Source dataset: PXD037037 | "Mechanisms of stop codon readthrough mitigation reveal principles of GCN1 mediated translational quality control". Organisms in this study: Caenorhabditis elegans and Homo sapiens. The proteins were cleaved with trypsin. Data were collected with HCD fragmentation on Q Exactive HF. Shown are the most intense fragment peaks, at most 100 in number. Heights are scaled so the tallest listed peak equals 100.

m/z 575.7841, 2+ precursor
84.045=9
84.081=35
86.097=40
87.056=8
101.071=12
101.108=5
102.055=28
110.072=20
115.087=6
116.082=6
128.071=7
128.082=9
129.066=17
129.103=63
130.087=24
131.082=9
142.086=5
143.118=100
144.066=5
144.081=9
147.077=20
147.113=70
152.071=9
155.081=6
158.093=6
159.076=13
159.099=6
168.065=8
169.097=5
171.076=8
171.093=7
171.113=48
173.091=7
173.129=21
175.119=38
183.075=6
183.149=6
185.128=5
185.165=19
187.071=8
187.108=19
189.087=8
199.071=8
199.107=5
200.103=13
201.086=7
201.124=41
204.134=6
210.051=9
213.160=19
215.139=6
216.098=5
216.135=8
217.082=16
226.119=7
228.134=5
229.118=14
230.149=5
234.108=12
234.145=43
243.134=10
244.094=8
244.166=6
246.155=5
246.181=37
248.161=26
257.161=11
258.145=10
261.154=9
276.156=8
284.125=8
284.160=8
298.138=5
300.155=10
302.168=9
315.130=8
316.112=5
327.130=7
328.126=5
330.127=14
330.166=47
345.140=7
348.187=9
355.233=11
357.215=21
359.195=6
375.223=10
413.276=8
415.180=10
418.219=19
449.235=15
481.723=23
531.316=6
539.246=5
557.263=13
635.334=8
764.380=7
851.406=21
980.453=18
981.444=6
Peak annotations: y1 +K (147.113); y2 +N (261.154); y3 +S (348.187); y4 +T (449.235); y5 +K[+58.0055] (635.334); y6 +E (764.380); y7 +S (851.406); y8 +E (980.453); b2 +GL (171.113); b3 +E (300.155); y1-H2O (129.103); y1-NH3 (130.087); y8-H2O++ (481.723); a2 (143.118); int LES (330.166); Imm-E-H2O (84.045); Imm-K-NH3 (84.081); Imm-L/I (86.097); Imm-N (87.056); Imm-K (101.108); Imm-E (102.055)
What it could be: {"GLESEK[+58.0055]TSNK": "75%"}
Neutral mass: 1149.554 Da